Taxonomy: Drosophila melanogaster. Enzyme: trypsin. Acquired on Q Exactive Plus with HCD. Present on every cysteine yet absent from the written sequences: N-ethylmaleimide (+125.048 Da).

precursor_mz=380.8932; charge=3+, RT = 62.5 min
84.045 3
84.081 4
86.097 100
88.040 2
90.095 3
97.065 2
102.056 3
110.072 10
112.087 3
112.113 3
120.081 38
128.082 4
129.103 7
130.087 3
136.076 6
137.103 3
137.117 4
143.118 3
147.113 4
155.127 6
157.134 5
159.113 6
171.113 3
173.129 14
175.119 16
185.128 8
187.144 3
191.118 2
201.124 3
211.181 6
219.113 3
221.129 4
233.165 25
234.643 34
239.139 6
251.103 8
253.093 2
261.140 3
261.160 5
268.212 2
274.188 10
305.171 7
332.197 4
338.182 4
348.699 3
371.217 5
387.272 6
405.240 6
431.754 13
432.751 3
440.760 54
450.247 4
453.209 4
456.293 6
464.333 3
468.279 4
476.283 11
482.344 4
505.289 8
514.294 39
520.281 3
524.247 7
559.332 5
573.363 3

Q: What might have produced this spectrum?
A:
#1 LFALLDHRR (very strong)

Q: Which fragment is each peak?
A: 175.119 is y1, 468.279 is y3, 234.643 is y3²⁺, 348.699 is y5²⁺, 405.240 is y6²⁺, 440.760 is y7²⁺, 514.294 is y8²⁺, 261.160 is b2, 332.197 is b3, 431.754 is y7-H2O²⁺, 505.289 is y8-H2O²⁺, 233.165 is a2, 157.134 is AL-CO internal, 185.128 is AL internal, 191.118 is FA-CO internal, 219.113 is FA internal, 253.093 is DH internal, 86.097 is imm L/I, 88.040 is imm D, 110.072 is imm H, 112.087 is imm R-NH3, 120.081 is imm F

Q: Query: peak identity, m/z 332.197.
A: That's b3 at m/z 332.197, in other words the first 3 residues (LFA), charge 1+.

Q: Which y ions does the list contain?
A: y1, y3, y5, y6, y7 and y8.

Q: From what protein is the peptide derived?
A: Lysophosphatidylcholine acyltransferase (LPCAT, Q0KHU5), residues 410 to 418.